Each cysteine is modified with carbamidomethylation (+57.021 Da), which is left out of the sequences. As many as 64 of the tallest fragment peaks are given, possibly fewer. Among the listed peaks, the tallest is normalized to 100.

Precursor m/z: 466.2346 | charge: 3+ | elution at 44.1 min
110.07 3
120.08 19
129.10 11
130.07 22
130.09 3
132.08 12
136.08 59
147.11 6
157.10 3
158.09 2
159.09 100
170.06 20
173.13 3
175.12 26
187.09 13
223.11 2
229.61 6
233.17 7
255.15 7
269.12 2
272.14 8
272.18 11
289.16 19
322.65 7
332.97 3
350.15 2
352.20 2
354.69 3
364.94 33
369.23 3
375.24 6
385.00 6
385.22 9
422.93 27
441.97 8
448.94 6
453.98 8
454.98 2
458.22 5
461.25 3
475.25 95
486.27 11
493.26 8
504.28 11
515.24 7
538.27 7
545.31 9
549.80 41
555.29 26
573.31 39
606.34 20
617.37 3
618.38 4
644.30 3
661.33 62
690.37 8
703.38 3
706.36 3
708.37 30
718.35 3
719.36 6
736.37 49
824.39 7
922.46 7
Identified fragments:
175.12 y1 +R
289.16 y2 +N
475.25 y3 +W
661.33 y4 +W
824.39 y5 +Y
486.27 b4
573.31 b5 +S
736.37 b6 +Y
922.46 b7 +W
158.09 y1-NH3
272.14 y2-NH3
458.22 y3-NH3
229.61 y3-NH3++
644.30 y4-NH3
322.65 y4-NH3++
269.12 b2-NH3
555.29 b5-H2O
718.35 b6-H2O
545.31 a5
708.37 a6
350.15 YW internal
136.08 imm Y
159.09 imm W
Likeliest peptide: ERSLSYWWNR
Chance of being right: 99%
Runners-up: none found
Chemical formula: C64H89N19O17; Monoisotopic mass: 1395.6684 Da; From protein: BMP/retinoic acid-inducible neural-specific protein 2 (BRINP2, Q9C0B6); Residues: 411-420; Species: Homo sapiens; Neutral mass: 1395.682 Da; Order taken from the database: E1-L4

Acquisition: Species of origin: Homo sapiens. Cleaved with trypsin. How were the ions fragmented? By HCD.